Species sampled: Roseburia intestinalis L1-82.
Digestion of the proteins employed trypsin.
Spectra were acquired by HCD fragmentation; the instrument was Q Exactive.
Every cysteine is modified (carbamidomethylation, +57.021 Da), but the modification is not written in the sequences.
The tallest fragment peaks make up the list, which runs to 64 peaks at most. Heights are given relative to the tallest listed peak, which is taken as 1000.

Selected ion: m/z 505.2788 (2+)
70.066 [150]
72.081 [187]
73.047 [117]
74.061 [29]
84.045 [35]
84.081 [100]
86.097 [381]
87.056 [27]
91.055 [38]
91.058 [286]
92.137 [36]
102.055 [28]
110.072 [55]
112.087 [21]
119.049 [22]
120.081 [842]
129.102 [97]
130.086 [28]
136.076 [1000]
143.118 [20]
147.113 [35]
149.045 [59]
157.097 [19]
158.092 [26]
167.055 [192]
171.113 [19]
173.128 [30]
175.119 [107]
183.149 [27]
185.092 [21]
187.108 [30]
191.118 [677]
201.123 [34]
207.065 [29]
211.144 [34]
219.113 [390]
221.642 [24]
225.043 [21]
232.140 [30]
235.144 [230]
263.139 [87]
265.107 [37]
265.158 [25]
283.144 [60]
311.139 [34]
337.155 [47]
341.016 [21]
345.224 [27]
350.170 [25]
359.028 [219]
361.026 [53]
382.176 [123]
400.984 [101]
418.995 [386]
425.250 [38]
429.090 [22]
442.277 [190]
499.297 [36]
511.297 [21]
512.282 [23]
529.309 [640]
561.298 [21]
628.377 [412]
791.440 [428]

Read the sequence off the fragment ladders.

Precursor neutral mass is 1008.543 Da (m/z 505.2788, charge state 2+).

y ladder from the C-terminus, baseline water + proton = 19.018:
y1 175.119: +156.101 = R
y2 232.140: +57.021 = G
y3 345.224: +113.084 = L/I
y4 442.277: +97.053 = P
y5 529.309: +87.032 = S
y6 628.377: +99.068 = V
y7 791.440: +163.063 = Y
Step from the last y ion to MH+: 218.11 = a gap consistent with A + F

b ions, from the N-terminus, starting at a proton (1.007):
b2 219.113: +218.106 = a gap consistent with A + F
b3 382.176: +163.063 = Y

Putting the steps together: <gap 218.106>YVSPLGR. This is not a full sequence. Mass does not tell L from I, so L stands for either.

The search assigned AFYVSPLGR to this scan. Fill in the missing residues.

The gap of 218.106 is AF, calculated 218.106.
The peptide's calculated mass is 1008.539 Da.

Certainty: almost certain, 99%
Fragment assignments: 70.066 is P immonium, 72.081 is V immonium, 86.097 is L/I immonium, 112.087 is R-NH3 immonium, 120.081 is F immonium, 136.076 is Y immonium, 143.118 is int(LG-CO), 157.097 is int(SP-CO), 158.092 is y1-NH3, 171.113 is int(LG), 175.119 is y1, 183.149 is int(PL-CO), 185.092 is int(SP), 187.108 is int(VS), 191.118 is a2, 211.144 is int(PL), 219.113 is b2, 221.642 is y4 2+, 232.140 is y2, 235.144 is int(YV-CO), 263.139 is int(YV), 265.158 is y5 2+, 283.144 is int(FY-CO), 311.139 is int(FY), 345.224 is y3, 350.170 is int(YVS), 382.176 is b3, 425.250 is y4-NH3, 442.277 is y4, 511.297 is y5-H2O, 512.282 is y5-NH3, 529.309 is y5, 628.377 is y6, 791.440 is y7